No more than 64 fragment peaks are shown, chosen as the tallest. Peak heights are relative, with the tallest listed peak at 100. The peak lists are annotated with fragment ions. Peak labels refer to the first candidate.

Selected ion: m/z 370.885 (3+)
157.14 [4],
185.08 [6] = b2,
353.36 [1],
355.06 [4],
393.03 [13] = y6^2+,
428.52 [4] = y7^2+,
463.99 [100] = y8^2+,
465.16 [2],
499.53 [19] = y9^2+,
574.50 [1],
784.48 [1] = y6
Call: LAAAPLVHYR 99%
Modifications: none
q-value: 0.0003
Order not shown by the fragments: P5-R10

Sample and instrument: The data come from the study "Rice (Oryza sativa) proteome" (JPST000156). The sample comes from Oryza sativa. The sample: material: undifferentiated cultured cells; extract: tryptic digest. Protease: trypsin. Instrument: LTQ Orbitrap. Fragment tolerance: 0.5 m/z.